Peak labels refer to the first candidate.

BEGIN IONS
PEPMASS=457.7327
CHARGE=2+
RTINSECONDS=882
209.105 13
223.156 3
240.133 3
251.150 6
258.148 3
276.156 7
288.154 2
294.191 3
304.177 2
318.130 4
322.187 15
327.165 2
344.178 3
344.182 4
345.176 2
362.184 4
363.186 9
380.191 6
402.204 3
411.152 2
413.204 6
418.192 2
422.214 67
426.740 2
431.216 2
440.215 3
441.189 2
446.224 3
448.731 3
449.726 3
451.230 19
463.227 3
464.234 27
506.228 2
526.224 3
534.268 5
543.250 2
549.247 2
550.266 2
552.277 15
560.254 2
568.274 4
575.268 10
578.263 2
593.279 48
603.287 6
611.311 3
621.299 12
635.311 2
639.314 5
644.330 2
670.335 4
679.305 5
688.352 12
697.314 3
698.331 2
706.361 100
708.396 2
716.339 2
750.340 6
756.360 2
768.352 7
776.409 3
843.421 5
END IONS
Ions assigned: {"276.156": "y_2+", "363.186": "y_3+", "464.234": "y_4+", "593.279": "y_5+", "706.361": "y_6+", "843.421": "y_7+", "422.214": "y_7++", "209.105": "b_2+", "322.187": "b_3+", "451.230": "b_4+", "552.277": "b_5+", "639.314": "b_6+", "768.352": "b_7+", "258.148": "y_2-H2O+", "345.176": "y_3-H2O+", "446.224": "y_4-H2O+", "575.268": "y_5-H2O+", "688.352": "y_6-H2O+", "413.204": "y_7-H2O++", "304.177": "b_3-H2O+", "534.268": "b_5-H2O+", "621.299": "b_6-H2O+", "750.340": "b_7-H2O+", "294.191": "a_3+", "611.311": "a_6+", "448.731": "parent-H2O++", "223.156": "internal HI-CO", "251.150": "internal HI", "318.130": "internal ETS", "344.182": "internal IET", "362.184": "internal HIE-H2O", "380.191": "internal HIE", "431.216": "internal IETS"}
Peptide candidates:
#1 AHIETSEK - 99%
Monoisotopic mass: 913.4505 Da
Precursor error: +0.4 ppm
Share of listed intensity explained: 84%
Cleavages seen: 7 of 7
Order taken from the database: none

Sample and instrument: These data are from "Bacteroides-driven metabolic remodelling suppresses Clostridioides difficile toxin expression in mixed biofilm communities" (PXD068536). The origin of the sample is Phocaeicola dorei CL02T00C15. Recorded for this sample: strain: CL02T00C15; medium: SAB+ broth. Protein digestion was performed with trypsin. Run on timsTOF Pro.